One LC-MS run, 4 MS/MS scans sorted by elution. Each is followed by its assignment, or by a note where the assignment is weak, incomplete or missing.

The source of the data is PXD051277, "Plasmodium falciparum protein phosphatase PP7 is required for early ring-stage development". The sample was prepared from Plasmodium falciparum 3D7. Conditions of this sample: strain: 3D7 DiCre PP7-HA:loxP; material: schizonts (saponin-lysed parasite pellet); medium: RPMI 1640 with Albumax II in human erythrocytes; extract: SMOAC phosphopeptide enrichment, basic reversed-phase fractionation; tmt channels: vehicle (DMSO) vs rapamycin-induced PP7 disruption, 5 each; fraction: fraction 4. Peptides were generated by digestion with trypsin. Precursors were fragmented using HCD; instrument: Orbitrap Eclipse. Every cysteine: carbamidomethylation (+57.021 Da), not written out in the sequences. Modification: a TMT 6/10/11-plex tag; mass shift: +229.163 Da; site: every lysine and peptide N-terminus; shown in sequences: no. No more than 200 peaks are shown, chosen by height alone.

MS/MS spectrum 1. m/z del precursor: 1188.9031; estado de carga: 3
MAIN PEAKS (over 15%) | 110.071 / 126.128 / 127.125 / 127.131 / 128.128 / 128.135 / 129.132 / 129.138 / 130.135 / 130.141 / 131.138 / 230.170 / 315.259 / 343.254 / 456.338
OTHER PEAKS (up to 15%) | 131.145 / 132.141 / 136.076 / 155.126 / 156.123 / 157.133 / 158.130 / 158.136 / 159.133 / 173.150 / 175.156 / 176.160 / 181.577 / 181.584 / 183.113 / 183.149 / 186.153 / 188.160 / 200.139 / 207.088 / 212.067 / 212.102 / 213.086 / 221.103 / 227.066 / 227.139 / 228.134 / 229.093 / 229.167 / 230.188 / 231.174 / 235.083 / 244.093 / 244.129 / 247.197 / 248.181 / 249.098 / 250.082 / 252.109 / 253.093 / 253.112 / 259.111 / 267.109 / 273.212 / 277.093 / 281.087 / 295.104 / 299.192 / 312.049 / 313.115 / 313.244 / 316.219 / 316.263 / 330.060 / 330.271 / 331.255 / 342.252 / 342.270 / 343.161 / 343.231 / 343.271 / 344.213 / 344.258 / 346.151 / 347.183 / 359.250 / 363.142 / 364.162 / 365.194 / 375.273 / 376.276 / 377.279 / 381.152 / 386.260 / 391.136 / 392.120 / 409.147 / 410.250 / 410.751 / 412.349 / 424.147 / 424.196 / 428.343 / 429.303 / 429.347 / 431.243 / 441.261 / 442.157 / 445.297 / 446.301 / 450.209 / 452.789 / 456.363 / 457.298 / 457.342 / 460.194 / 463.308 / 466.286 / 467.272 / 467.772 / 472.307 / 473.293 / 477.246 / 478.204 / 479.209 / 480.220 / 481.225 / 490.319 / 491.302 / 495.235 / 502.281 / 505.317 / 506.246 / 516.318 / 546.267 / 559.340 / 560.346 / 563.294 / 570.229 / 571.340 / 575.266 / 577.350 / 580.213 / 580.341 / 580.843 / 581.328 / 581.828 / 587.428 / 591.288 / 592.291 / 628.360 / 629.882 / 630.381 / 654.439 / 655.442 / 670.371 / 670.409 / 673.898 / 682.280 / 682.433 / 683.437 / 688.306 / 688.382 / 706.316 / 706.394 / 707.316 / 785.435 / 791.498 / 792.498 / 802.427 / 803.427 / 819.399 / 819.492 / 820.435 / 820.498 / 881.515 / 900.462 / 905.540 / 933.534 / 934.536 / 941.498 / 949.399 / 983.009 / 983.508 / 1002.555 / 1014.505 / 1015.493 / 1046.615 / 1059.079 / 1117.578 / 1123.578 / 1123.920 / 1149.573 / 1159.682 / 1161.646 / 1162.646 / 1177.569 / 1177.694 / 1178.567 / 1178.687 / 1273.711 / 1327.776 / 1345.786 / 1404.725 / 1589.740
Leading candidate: ILPEHNIDQDTNY(ph)EES(ph)VKNENSK via the M+1 peak
Assignment confidence: outside chance
Other candidates: ILPEHNIDQDT(ph)NY(ph)EESVKNENSK via the M+1 peak [outside chance]; ILPEHNIDQDT(ph)NYEES(ph)VKNENSK via the M+1 peak [outside chance]
Ions assigned, assuming the first:
376.276: y1+
463.308: y2+
577.350: y3+
706.394: y4+
820.435: y5+
1177.694: y6+
343.254: b1+
456.338: b2+
682.433: b4+
819.492: b5+
410.250: b5++
933.534: b6+
467.272: b6++
1046.615: b7+
1161.646: b8+
581.328: b8++
1404.725: b10+
359.250: y1-NH3+
445.297: y2-H2O+
559.340: y3-H2O+
688.382: y4-H2O+
802.427: y5-H2O+
1159.682: y6-H2O+
580.341: y6-H2O++
580.843: y6-NH3++
629.882: y7-H2O++
1345.786: y8-H3PO4+
315.259: a1+
428.343: a2+
654.439: a4+
791.498: a5+
905.540: a6+
343.161: internal-NID
346.151: internal-PEH-H2O
363.142: internal-EHN-H2O
364.162: internal-PEH
365.194: internal-HNI
381.152: internal-EHN
477.246: internal-LPEH
478.204: internal-PEHN
480.220: internal-HNID
591.288: internal-PEHNI
706.316: internal-PEHNID
110.071: imm H
136.076: imm Y
230.170: intact tag
126.128: tag reporter
127.125: tag reporter
127.131: tag reporter
128.128: tag reporter
128.135: tag reporter
129.132: tag reporter
129.138: tag reporter
130.135: tag reporter
130.141: tag reporter
131.138: tag reporter
131.145: tag reporter
132.141: tag reporter 13C
231.174: intact tag 13C
316.263: a1+ 13C
344.258: b1+ 13C
377.279: y1+ 13C
410.751: b5++ 13C
429.347: a2+ 13C
446.301: y2-H2O+ 13C
457.342: b2+ 13C
467.772: b6++ 13C
479.209: internal-PEHN 13C
481.225: internal-HNID 13C
560.346: y3-H2O+ 13C
581.828: b8++ 13C
592.291: internal-PEHNI 13C
630.381: y7-H2O++ 13C
655.442: a4+ 13C
683.437: b4+ 13C
707.316: internal-PEHNID 13C
792.498: a5+ 13C
803.427: y5-H2O+ 13C
820.498: b5+ 13C
934.536: b6+ 13C
1162.646: b8+ 13C
1178.687: y6+ 13C

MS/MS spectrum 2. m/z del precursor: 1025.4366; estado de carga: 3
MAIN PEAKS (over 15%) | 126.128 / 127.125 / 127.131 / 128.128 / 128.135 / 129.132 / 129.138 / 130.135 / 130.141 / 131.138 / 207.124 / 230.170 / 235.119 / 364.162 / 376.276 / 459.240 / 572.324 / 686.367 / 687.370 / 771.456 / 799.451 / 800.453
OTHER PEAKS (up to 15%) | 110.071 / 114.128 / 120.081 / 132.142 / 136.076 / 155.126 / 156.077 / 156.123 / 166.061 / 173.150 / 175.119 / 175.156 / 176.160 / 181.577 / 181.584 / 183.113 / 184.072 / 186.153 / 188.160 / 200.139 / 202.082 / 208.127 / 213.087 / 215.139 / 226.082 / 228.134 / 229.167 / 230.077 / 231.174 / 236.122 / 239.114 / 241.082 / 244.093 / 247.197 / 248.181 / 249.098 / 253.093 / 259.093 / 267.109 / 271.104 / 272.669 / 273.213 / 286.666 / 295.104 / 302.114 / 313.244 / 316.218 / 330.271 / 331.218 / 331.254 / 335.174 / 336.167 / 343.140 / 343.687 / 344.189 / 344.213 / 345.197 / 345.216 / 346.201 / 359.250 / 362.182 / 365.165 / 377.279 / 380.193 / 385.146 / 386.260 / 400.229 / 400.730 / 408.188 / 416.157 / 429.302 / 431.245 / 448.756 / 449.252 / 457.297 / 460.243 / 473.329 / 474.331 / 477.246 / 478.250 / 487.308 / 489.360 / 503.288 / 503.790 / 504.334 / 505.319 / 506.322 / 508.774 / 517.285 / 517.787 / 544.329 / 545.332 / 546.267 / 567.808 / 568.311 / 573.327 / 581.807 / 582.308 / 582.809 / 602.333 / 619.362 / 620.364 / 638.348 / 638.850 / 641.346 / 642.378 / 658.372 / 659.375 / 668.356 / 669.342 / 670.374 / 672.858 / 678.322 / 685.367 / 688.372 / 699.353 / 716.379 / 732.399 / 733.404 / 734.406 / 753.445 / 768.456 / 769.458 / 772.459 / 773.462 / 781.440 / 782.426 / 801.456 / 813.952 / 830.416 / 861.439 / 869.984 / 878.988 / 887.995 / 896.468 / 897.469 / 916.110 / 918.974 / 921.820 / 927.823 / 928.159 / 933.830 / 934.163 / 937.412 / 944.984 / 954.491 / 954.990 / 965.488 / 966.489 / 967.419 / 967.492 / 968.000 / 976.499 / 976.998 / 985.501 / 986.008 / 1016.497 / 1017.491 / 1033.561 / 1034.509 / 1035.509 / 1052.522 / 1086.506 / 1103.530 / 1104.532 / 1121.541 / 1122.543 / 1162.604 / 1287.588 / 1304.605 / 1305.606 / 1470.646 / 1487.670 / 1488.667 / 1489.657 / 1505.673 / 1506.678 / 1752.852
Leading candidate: DNINIPHEISNSNS(ph)S(ph)S(ph)YNNEK
Assignment confidence: outside chance
Other candidates: DNINIPHEISNS(ph)NSS(ph)S(ph)YNNEK [outside chance]; DNINIPHEISNS(ph)NS(ph)SS(ph)YNNEK [outside chance]; DNINIPHEIS(ph)NSNSS(ph)S(ph)YNNEK [outside chance]
Ions assigned, assuming the first:
376.276: y1+
505.319: y2+
619.362: y3+
733.404: y4+
896.468: y5+
345.197: b1+
459.240: b2+
572.324: b3+
686.367: b4+
799.451: b5+
1033.561: b7+
517.285: b7++
1162.604: b8+
581.807: b8++
638.348: b9++
359.250: y1-NH3+
487.308: y2-H2O+
602.333: y3-NH3+
716.379: y4-NH3+
965.488: y6-H3PO4+
668.356: b4-H2O+
669.342: b4-NH3+
781.440: b5-H2O+
782.426: b5-NH3+
508.774: b7-NH3++
672.858: b10-H2O++
830.416: b13-H2O++
431.245: a2+
544.329: a3+
658.372: a4+
771.456: a5+
184.072: internal-SN-H2O
200.139: internal-NI-CO
202.082: internal-SN
207.124: internal-PH-CO
226.082: internal-NE-H2O
228.134: internal-NI
235.119: internal-PH
239.114: internal-HE-CO
244.093: internal-NE
249.098: internal-HE-H2O
267.109: internal-HE
362.182: internal-HEI-H2O
364.162: internal-PHE
380.193: internal-HEI
477.246: internal-IPHE
678.322: internal-PHEISN
110.071: imm H
136.076: imm Y
230.170: intact tag
126.128: tag reporter
127.125: tag reporter
127.131: tag reporter
128.128: tag reporter
128.135: tag reporter
129.132: tag reporter
129.138: tag reporter
130.135: tag reporter
130.141: tag reporter
131.138: tag reporter
132.142: tag reporter 13C
208.127: internal-PH-CO 13C
231.174: intact tag 13C
236.122: internal-PH 13C
346.201: b1+ 13C
365.165: internal-PHE 13C
377.279: y1+ 13C
460.243: b2+ 13C
478.250: internal-IPHE 13C
506.322: y2+ 13C
517.787: b7++ 13C
545.332: a3+ 13C
573.327: b3+ 13C
582.308: b8++ 13C
582.809: b8++ 13C2
620.364: y3+ 13C
638.850: b9++ 13C
659.375: a4+ 13C
687.370: b4+ 13C
688.372: b4+ 13C2
734.406: y4+ 13C
772.459: a5+ 13C
773.462: a5+ 13C2
800.453: b5+ 13C
801.456: b5+ 13C2
897.469: y5+ 13C
966.489: y6-H3PO4+ 13C
967.492: y6-H3PO4+ 13C2

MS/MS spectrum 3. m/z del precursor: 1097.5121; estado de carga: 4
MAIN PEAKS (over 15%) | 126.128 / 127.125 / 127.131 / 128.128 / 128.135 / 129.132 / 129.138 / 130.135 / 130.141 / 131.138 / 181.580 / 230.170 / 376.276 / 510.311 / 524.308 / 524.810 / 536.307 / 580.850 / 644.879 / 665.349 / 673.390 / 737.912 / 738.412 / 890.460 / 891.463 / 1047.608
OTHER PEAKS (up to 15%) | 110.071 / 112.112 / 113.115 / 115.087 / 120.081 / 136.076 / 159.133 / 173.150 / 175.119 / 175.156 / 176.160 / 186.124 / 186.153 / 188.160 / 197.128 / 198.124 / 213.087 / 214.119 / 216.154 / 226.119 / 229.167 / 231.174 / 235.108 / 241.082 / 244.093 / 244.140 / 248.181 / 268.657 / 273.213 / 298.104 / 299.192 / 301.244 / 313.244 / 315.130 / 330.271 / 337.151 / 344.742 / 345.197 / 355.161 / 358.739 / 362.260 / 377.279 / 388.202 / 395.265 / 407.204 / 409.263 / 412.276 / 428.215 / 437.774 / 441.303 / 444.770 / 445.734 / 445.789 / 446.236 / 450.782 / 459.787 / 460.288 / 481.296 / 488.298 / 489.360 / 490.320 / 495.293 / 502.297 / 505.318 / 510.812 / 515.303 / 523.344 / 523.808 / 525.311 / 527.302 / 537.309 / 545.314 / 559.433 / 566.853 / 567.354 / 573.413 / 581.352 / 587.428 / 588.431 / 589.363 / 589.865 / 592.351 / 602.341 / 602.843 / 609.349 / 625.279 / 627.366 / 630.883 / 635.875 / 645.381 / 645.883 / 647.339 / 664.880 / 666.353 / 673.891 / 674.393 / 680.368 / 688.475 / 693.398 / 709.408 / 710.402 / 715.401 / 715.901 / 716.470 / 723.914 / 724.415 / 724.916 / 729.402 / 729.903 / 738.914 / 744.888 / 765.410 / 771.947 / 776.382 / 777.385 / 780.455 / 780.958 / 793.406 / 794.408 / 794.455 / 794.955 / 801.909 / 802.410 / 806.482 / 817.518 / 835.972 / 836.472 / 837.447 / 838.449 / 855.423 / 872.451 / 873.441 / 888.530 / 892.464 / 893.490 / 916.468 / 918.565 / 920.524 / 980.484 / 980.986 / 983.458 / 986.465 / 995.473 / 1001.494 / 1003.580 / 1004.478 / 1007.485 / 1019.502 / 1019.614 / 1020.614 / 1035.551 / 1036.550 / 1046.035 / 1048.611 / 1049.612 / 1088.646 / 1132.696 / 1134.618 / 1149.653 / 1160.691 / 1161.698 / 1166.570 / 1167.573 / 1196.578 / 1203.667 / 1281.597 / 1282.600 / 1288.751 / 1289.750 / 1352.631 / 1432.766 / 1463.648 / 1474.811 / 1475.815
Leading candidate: KETTEIQGEIM(ox)GET(ph)KS(ph)S(ph)IEADFEPQECK
Assignment confidence: probable
Ions assigned:
376.276: y1+
536.307: y2+
268.657: y2++
665.349: y3+
793.406: y4+
890.460: y5+
445.734: y5++
1019.502: y6+
1166.570: y7+
1281.597: y8+
1352.631: y9+
587.428: b1+
716.470: b2+
358.739: b2++
817.518: b3+
409.263: b3++
918.565: b4+
459.787: b4++
1047.608: b5+
524.308: b5++
1160.691: b6+
580.850: b6++
1288.751: b7+
644.879: b7++
673.390: b8++
1474.811: b9+
737.912: b9++
794.455: b10++
647.339: y3-H2O+
776.382: y4-NH3+
388.202: y4-H2O++
872.451: y5-H2O+
873.441: y5-NH3+
1001.494: y6-H2O+
450.782: b4-H2O++
515.303: b5-H2O++
635.875: b7-H2O++
664.880: b8-NH3++
729.402: b9-NH3++
559.433: a1+
688.475: a2+
1019.614: a5+
1132.696: a6+
198.124: internal-PQ-CO
226.119: internal-PQ
315.130: internal-QGE
337.151: internal-EPQ-H2O
355.161: internal-EPQ
428.215: internal-EIQG
120.081: imm F
230.170: intact tag
126.128: tag reporter
127.125: tag reporter
127.131: tag reporter
128.128: tag reporter
128.135: tag reporter
129.132: tag reporter
129.138: tag reporter
130.135: tag reporter
130.141: tag reporter
131.138: tag reporter
231.174: intact tag 13C
377.279: y1+ 13C
446.236: y5++ 13C
460.288: b4++ 13C
524.810: b5++ 13C
525.311: b5++ 13C2
537.309: y2+ 13C
581.352: b6++ 13C
588.431: b1+ 13C
645.381: b7++ 13C
645.883: b7++ 13C2
666.353: y3+ 13C
673.891: b8++ 13C
674.393: b8++ 13C2
729.903: b9-NH3++ 13C
738.412: b9++ 13C
738.914: b9++ 13C2
777.385: y4-NH3+ 13C
794.408: y4+ 13C
794.955: b10++ 13C
891.463: y5+ 13C
892.464: y5+ 13C2
1020.614: a5+ 13C
1048.611: b5+ 13C
1049.612: b5+ 13C2
1161.698: b6+ 13C
1167.573: y7+ 13C
1282.600: y8+ 13C
1289.750: b7+ 13C
1475.815: b9+ 13C

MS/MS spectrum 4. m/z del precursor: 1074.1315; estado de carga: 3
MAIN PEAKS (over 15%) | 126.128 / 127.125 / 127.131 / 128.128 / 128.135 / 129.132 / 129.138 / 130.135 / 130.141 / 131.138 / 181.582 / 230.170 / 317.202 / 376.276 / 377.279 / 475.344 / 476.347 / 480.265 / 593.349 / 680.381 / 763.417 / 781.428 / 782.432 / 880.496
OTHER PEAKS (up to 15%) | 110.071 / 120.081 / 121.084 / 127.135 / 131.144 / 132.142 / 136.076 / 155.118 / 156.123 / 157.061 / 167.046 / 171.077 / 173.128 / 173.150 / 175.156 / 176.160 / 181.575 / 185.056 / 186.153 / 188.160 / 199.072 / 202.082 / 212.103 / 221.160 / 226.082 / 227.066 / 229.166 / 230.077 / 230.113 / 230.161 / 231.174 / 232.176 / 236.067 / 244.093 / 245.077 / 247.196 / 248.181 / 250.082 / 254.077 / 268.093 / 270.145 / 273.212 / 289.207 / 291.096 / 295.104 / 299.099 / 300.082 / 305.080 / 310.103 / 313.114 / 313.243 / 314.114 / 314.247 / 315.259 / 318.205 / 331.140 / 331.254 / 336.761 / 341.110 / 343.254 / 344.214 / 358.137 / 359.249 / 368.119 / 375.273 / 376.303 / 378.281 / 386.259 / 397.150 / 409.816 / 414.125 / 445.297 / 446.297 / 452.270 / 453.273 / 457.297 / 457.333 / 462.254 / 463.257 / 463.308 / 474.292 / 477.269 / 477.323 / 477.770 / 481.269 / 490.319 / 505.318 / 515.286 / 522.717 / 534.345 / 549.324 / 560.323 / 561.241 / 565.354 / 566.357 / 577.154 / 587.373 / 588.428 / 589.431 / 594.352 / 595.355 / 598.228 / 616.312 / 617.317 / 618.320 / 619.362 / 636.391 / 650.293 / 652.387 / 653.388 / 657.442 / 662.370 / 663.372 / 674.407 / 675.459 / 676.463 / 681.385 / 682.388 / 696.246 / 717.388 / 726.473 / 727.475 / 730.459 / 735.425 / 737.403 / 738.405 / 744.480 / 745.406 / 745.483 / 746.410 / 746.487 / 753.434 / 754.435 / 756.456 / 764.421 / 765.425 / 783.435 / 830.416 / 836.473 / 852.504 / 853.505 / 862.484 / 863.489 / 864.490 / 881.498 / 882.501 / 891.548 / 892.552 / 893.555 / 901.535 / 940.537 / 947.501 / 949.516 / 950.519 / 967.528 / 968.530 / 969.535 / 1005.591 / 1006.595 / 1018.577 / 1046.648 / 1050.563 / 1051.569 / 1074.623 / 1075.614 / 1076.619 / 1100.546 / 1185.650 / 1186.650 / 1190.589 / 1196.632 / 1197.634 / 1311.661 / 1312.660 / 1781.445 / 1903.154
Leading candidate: SYISTVSTQDNDS(ph)DQS(ph)NFS(ph)SLVK
Assignment confidence: probable
Ions assigned:
376.276: y1+
475.344: y2+
588.428: y3+
675.459: y4+
317.202: b1+
480.265: b2+
593.349: b3+
680.381: b4+
781.428: b5+
880.496: b6+
967.528: b7+
1196.632: b9+
1311.661: b10+
359.249: y1-NH3+
457.333: y2-H2O+
657.442: y4-H2O+
744.480: y5-H3PO4+
891.548: y6-H3PO4+
1005.591: y7-H3PO4+
462.254: b2-H2O+
662.370: b4-H2O+
763.417: b5-H2O+
862.484: b6-H2O+
949.516: b7-H2O+
1050.563: b8-H2O+
289.207: a1+
452.270: a2+
565.354: a3+
652.387: a4+
753.434: a5+
852.504: a6+
202.082: internal-DN-CO
212.103: internal-TQ-H2O
230.077: internal-DN
230.113: internal-TQ
244.093: internal-QD
358.137: internal-QDN
368.119: internal-S(ph)SL
120.081: imm F
136.076: imm Y
230.170: intact tag
126.128: tag reporter
127.125: tag reporter
127.131: tag reporter
127.135: tag reporter
128.128: tag reporter
128.135: tag reporter
129.132: tag reporter
129.138: tag reporter
130.135: tag reporter
130.141: tag reporter
131.138: tag reporter
131.144: tag reporter
121.084: imm F 13C
132.142: tag reporter 13C
231.174: intact tag 13C
232.176: intact tag 13C2
318.205: b1+ 13C
377.279: y1+ 13C
378.281: y1+ 13C2
453.273: a2+ 13C
476.347: y2+ 13C
481.269: b2+ 13C
566.357: a3+ 13C
589.431: y3+ 13C
594.352: b3+ 13C
595.355: b3+ 13C2
663.372: b4-H2O+ 13C
676.463: y4+ 13C
681.385: b4+ 13C
682.388: b4+ 13C2
745.483: y5-H3PO4+ 13C
746.487: y5-H3PO4+ 13C2
754.435: a5+ 13C
764.421: b5-H2O+ 13C
765.425: b5-H2O+ 13C2
782.432: b5+ 13C
783.435: b5+ 13C2
853.505: a6+ 13C
881.498: b6+ 13C
882.501: b6+ 13C2
892.552: y6-H3PO4+ 13C
893.555: y6-H3PO4+ 13C2
968.530: b7+ 13C
969.535: b7+ 13C2
1006.595: y7-H3PO4+ 13C
1051.569: b8-H2O+ 13C
1197.634: b9+ 13C
1312.660: b10+ 13C